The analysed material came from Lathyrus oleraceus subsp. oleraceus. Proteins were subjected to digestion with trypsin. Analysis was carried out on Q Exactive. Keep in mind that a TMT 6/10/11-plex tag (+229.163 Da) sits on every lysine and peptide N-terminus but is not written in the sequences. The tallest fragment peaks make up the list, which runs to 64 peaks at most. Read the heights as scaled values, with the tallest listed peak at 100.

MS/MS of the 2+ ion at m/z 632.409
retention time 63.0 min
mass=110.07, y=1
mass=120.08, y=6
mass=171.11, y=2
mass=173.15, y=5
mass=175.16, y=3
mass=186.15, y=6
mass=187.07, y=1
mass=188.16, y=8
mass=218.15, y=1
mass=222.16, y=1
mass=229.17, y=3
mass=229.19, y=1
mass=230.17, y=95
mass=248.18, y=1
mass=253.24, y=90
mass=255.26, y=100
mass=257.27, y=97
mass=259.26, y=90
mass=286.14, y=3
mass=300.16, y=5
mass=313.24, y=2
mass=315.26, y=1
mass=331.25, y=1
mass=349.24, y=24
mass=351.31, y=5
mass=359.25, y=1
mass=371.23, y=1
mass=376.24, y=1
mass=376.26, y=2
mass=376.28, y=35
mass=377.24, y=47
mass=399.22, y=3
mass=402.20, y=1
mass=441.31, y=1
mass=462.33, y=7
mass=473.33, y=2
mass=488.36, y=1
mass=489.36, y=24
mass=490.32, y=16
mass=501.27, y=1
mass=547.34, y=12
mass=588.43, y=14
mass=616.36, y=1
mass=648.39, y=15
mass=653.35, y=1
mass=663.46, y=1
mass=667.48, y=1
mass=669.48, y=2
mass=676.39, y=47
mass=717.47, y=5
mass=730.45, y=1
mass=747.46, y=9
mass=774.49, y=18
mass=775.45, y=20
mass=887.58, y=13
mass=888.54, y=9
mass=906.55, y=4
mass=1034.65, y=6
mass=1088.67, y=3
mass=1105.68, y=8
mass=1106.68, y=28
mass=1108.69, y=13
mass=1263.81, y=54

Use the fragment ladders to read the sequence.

With m/z 632.409 and charge 2+, the precursor has a neutral mass of 1262.803 Da.

y series read C-terminus first; origin at water plus a proton (19.018):
y1 376.28: +357.26 = K(+229.16)
y2 489.36: +113.08 = L/I
y3 588.43: +99.07 = V
y4 717.47: +129.04 = E
y5 774.49: +57.02 = G
y6 887.58: +113.09 = L/I
Remainder from the last y ion to MH+: 376.23 = F with the terminal +229.16

The b ladder begins at 1.007 (a proton) and is read from the N-terminus:
b1 377.24: +376.23 = F with the terminal +229.16
b2 490.32: +113.08 = L/I
b3 547.34: +57.02 = G
b4 676.39: +129.05 = E
b5 775.45: +99.06 = V
b6 888.54: +113.09 = L/I
Interval from the last b ion to the full peptide (MH+ less H2O): 357.26 = K(+229.16)

Matched to FLGEVLK, 1262.800 Da calc. These steps cannot tell L from I.

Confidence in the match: high, 99%
Identified fragments:
imm. F 120.08
tag ion 230.17
int(GEV) 286.14
int(LGE) 300.16
a1 349.24
y1-NH3 359.25
y1 376.28
b1 377.24
int(LGEV) 399.22
a2 462.33
y2 489.36
b2 490.32
b3 547.34
y3 588.43
a4 648.39
b4 676.39
y4 717.47
a5 747.46
y5 774.49
b5 775.45
y6 887.58
b6 888.54
precursor 1263.81